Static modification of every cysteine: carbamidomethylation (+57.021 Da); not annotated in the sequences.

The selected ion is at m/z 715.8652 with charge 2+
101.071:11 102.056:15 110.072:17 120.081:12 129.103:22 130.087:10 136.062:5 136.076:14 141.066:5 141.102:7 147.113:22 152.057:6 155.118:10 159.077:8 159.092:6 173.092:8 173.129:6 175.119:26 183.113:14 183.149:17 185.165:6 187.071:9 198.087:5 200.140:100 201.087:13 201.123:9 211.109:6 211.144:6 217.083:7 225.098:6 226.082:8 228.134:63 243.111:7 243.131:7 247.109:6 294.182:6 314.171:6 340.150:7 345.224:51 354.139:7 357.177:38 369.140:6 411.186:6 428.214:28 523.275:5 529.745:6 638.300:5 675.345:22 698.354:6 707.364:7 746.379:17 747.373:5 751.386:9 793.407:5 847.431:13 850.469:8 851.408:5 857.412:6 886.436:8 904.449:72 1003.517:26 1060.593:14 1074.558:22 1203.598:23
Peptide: NIEAVGTAGSADGIR (99%)
Modified residues: none; Chemical formula: C58H99N19O23; Calculated monoisotopic mass: 1429.7161 Da; Precursor error: -0.2 ppm; Share of listed intensity explained: 63%; Bond coverage: 9 of 14; Protein: 15-oxoprostaglandin 13-reductase (CELE_F39B2.3, O45496); Observed mass: 1429.716 Da
Annotated peaks:
101.071 11 ?
102.056 15 E immonium
110.072 17 ?
120.081 12 ?
129.103 22 ?
130.087 10 ?
136.062 5 ?
136.076 14 ?
141.066 5 int. GT-H2O
141.102 7 ?
147.113 22 ?
152.057 6 ?
155.118 10 ?
159.077 8 int. GT
159.092 6 ?
173.092 8 int. TA
173.129 6 ?
175.119 26 y1
183.113 14 ?
183.149 17 ?
185.165 6 ?
187.071 9 int. AD
198.087 5 ?
200.140 100 a2
201.087 13 int. EA
201.123 9 ?
211.109 6 b2-NH3
211.144 6 ?
217.083 7 ?
225.098 6 ?
226.082 8 ?
228.134 63 b2
243.111 7 ?
243.131 7 ?
247.109 6 ?
294.182 6 ?
314.171 6 int. IEA
340.150 7 b3-NH3
345.224 51 y3
354.139 7 ?
357.177 38 b3
369.140 6 ?
411.186 6 b4-NH3
428.214 28 b4
523.275 5 ?
529.745 6 ?
638.300 5 ?
675.345 22 y7
698.354 6 ?
707.364 7 ?
746.379 17 y8
747.373 5 ?
751.386 9 ?
793.407 5 ?
847.431 13 y9
850.469 8 ?
851.408 5 ?
857.412 6 ?
886.436 8 y10-H2O
904.449 72 y10
1003.517 26 y11
1060.593 14 ?
1074.558 22 y12
1203.598 23 y13

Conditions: Species in the dataset: Caenorhabditis elegans and Homo sapiens. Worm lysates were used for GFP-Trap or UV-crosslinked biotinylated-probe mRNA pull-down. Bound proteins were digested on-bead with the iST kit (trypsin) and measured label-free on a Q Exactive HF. Proteolysis: trypsin. For these measurements the instrument was Q Exactive HF and fragmentation was done by HCD.